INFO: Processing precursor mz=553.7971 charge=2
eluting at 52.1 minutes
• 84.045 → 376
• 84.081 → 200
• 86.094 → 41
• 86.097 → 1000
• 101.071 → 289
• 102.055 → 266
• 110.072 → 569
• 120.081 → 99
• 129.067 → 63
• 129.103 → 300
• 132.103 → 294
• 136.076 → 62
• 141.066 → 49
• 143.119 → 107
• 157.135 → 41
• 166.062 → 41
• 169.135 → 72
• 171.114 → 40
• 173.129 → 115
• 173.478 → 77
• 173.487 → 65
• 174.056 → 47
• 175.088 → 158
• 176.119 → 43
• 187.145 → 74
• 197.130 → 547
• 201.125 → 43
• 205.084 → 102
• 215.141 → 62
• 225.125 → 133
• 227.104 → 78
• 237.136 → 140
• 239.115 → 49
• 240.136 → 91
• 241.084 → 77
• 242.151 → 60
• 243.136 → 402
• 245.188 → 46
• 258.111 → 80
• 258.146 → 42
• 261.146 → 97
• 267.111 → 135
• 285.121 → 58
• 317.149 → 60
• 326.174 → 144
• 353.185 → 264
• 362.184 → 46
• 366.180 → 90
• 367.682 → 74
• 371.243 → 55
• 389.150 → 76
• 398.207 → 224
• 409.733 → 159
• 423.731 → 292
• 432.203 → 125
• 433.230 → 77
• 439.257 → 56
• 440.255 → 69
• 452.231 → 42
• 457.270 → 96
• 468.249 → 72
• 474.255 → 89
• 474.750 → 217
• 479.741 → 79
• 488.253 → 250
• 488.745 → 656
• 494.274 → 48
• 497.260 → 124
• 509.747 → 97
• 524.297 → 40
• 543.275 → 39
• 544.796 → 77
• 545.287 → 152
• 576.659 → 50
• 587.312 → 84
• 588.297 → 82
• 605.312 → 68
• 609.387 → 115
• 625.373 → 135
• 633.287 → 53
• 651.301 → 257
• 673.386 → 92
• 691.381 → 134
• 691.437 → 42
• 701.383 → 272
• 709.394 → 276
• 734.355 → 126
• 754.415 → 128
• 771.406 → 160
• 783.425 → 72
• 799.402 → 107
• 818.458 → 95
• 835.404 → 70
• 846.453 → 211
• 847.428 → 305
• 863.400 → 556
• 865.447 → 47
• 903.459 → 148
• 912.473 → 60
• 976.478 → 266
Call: (-17.03)-QLQEKVHEL
Estimated confidence: high, 99%
Modifications: cyclisation to pyroglutamate on the N-terminus | Monoisotopic mass: 1105.5768 Da | Bonds covered: 6 of 8 | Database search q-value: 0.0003 | Measured neutral mass: 1105.580 Da | Stretches of unproven order: Q1-L2, K5-V6
Fragment assignments: 86.097 (L/I immonium), 110.072 (H immonium), 197.130 (a2), 243.136 (y2-H2O), 84.045 (a1), 132.103 (y1), 423.731 (b7++), 101.071 (Q immonium), 709.394 (b6), 102.055 (E immonium), 353.185 (b3), 488.253 (b8++), 398.207 (y3), 846.453 (b7), 84.081 (K-NH3 immonium), 545.287 (prec-NH3++), 237.136 (internal VH), 625.373 (y5), 267.111 (internal HE), 691.381 (b6-H2O), 225.125 (b2), 754.415 (y6), 261.146 (y2), 818.458 (a7), 240.136 (y4-H2O++), 366.180 (internal VHE), 258.111 (internal QE), 479.741 (b8-NH3++), 433.230 (y7-NH3++), 544.796 (prec-H2O++), 242.151 (internal LQ), 239.115 (internal HE-CO), 494.274 (internal EKVH), 865.447 (y7-NH3), 258.146 (internal EK)
Likely also present: TLRESM(+15.99)ELL, 2+, precursor 554.29. Ions: 215.141 (b2), 245.188 (y2), 371.243 (b3), 734.355 (b6), 863.400 (b7), 976.478 (b8)

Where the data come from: Origin (species): Homo sapiens. The sample: run type: fraction series; strain: SK-N-MC expressing HLA-A*02:01; material: cells; health: Ewing sarcoma; treatment: interferon gamma; dose: 100 IU/mL; time: 24 h; extract: HLA class I peptides (bb7.2 immunoprecipitation); fraction: 4. Enzyme field: none; sample not digested. The peptide ions were fragmented by HCD; the mass spectrometer was Orbitrap Fusion.